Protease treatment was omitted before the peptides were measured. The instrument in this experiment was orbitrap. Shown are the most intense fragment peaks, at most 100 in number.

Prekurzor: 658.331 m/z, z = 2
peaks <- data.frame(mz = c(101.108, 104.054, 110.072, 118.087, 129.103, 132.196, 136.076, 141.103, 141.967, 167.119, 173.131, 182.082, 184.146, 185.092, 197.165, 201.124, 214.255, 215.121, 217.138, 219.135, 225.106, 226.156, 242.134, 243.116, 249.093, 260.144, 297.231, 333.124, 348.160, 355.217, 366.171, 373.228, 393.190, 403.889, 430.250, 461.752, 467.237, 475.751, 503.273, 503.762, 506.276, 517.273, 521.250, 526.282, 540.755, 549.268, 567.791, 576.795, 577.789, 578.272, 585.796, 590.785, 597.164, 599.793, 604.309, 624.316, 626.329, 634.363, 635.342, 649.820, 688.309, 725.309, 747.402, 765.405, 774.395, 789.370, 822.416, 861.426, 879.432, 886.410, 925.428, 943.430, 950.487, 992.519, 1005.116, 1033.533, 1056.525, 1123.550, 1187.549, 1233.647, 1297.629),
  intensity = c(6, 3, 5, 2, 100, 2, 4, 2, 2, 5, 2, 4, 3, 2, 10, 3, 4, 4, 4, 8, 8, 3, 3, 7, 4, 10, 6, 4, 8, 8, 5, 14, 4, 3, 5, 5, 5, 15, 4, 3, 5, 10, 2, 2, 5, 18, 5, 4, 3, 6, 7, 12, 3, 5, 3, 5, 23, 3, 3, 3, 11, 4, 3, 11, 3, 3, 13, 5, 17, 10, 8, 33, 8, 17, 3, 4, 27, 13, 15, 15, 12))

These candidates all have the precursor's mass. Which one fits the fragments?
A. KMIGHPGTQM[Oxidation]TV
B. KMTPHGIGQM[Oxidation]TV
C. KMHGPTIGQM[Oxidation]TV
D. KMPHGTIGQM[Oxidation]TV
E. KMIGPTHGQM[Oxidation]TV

E, peptide KMIGPTHGQM[Oxidation]TV. Compare the matched b and y ions: 15 for A, 12 for B, 12 for C, 12 for D and 18 for E.

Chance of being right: 99%
Labelled peaks: a1 101.108, Imm-M 104.054, Imm-H 110.072, y1 118.087, y2-H2O 201.124, y2 219.135, b2-H2O 242.134, b2-NH3 243.116, int M[Oxidation]T 249.093, b2 260.144, int GQM[Oxidation] 333.124, y3-H2O 348.160, b3-H2O 355.217, y3 366.171, b3 373.228, int GPTH 393.190, b4 430.250, b9-NH3(2+) 467.237, b9(2+) 475.751, int PTHGQ 521.250, b10-NH3(2+) 540.755, b10(2+) 549.268, b11-H2O(2+) 590.785, b11(2+) 599.793, y6-CH4SO 624.316, parent-CH4SO(2+) 626.329, parent-NH3(2+) 649.820, y6 688.309, b7-H2O 747.402, b7 765.405, y7 789.370, b8 822.416, y9-CH4SO 879.432, y8 886.410, y9-H2O 925.428, y9 943.430, b9 950.487, y10-CH4SO 992.519, b10-CH4SO 1033.533, y10 1056.525, y11 1187.549